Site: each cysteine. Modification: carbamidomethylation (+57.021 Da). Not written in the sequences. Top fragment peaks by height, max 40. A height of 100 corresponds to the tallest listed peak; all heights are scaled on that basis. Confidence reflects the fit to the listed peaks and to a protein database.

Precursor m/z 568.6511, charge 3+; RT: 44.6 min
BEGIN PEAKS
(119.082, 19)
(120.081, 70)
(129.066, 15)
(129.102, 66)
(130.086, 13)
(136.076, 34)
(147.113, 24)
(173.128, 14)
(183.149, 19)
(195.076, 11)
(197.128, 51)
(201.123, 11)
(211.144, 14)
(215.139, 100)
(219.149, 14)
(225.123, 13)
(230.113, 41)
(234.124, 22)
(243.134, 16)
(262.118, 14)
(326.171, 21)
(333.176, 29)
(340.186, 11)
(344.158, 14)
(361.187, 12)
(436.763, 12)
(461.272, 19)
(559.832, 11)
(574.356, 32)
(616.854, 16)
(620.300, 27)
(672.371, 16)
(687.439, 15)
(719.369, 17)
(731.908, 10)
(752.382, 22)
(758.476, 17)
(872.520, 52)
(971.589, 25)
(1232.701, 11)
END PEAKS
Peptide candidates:
1. EITQNFVNAILKGEK [0.99]
Molecular formula: C76H126N20O24
Theoretical neutral mass: 1702.9254 Da
Precursor error: +3.6 ppm
Backbone bonds with an ion: 11 of 14
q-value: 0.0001
Source protein: Oxidoreductase domain-containing protein (Cst_c15970, L7VSQ9)
Position in protein: 306-320
Stretches of unproven order: E1-I2, T3-Q4, G13-E14
Labelled peaks:
BEGIN PEAKS
(119.082, 19) (unknown)
(120.081, 70) (imm(F))
(129.066, 15) (unknown)
(129.102, 66) (y1-H2O)
(130.086, 13) (y1-NH3)
(136.076, 34) (unknown)
(147.113, 24) (y1)
(173.128, 14) (unknown)
(183.149, 19) (unknown)
(195.076, 11) (unknown)
(197.128, 51) (unknown)
(201.123, 11) (unknown)
(211.144, 14) (unknown)
(215.139, 100) (a2)
(219.149, 14) (unknown)
(225.123, 13) (b2-H2O)
(230.113, 41) (internal TQ)
(234.124, 22) (internal NF-CO)
(243.134, 16) (b2)
(262.118, 14) (internal NF)
(326.171, 21) (b3-H2O)
(333.176, 29) (y3)
(340.186, 11) (unknown)
(344.158, 14) (internal TQN)
(361.187, 12) (internal NFV)
(436.763, 12) (y8 2+)
(461.272, 19) (y4)
(559.832, 11) (y10 2+)
(574.356, 32) (y5)
(616.854, 16) (y11 2+)
(620.300, 27) (unknown)
(672.371, 16) (y12-NH3 2+)
(687.439, 15) (y6)
(719.369, 17) (unknown)
(731.908, 10) (unknown)
(752.382, 22) (unknown)
(758.476, 17) (y7)
(872.520, 52) (y8)
(971.589, 25) (y9)
(1232.701, 11) (y11)
END PEAKS

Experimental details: Sample details: organism: SEM1b microbial consortium (Ruminiclostridium thermocellum, Coprothermobacter proteolyticus, Methanothermobacter thermautotrophicus and others); material: cells from culture; medium: spruce cellulose medium; time: 23 h. Protein cleavage by trypsin. These are HCD spectra acquired on Q Exactive.